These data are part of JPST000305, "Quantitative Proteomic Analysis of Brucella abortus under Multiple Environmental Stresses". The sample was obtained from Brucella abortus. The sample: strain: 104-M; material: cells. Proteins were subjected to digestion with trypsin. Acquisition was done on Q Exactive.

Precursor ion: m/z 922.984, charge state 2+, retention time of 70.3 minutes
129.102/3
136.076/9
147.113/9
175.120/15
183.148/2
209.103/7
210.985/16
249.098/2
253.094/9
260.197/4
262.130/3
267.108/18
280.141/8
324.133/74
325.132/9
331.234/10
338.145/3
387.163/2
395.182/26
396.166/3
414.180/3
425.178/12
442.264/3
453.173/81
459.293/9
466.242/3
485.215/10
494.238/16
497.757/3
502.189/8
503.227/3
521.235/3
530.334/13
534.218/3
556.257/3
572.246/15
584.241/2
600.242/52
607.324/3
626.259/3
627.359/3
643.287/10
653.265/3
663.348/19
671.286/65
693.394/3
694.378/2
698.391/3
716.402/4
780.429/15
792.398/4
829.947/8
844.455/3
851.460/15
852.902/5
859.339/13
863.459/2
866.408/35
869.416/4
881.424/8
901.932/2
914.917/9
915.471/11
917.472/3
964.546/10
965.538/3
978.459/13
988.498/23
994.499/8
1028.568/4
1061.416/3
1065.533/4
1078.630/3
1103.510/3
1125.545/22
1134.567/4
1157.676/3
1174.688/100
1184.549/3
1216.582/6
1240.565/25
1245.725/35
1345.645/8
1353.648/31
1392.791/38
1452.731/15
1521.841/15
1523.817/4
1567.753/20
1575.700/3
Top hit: DAHEFAPLLASYAQALK (prob. 99%)
Mods: none | Chemical formula: C85H129N21O25 | Calculated monoisotopic mass: 1843.9468 Da | Share of listed intensity explained: 62% | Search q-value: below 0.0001 | Protein match: Acetyltransferase, GNAT family (BruAb1_1881, Q57AZ1) | Residues: 16-32 | Observed mass: 1843.953 Da | Order not fixed by the main ion series: D1-A2, P7-L8
Assignments: 147.113 y1, 260.197 y2, 331.234 y3, 459.293 y4, 530.334 y5, 693.394 y6, 780.429 y7, 851.460 y8, 964.546 y9, 1174.688 y11, 1245.725 y12, 1392.791 y13, 1521.841 y14, 829.947 y15 2+, 324.133 b3, 453.173 b4, 600.242 b5, 671.286 b6, 881.424 b8, 994.499 b9, 497.757 b9 2+, 1065.533 b10, 129.102 y1-H2O, 442.264 y4-NH3, 1157.676 y11-NH3, 653.265 b6-H2O, 1134.567 b11-H2O, 1567.753 b15-H2O, 425.178 a4, 572.246 a5, 643.287 a6, 209.103 int AH, 249.098 int HE-H2O, 267.108 int HE, 338.145 int AHE, 396.166 int HEF-H2O, 414.180 int HEF, 485.215 int AHEF, 136.076 Imm-Y
Probable co-eluting peptide: AAHDVLDFWEPLYDR (2+, m/z 923.95): 175.120 y1, 280.141 b3, 494.238 b5, 607.324 b6, 663.348 y5, 869.416 b8, 1125.545 y8, 1240.565 y9, 1353.648 y10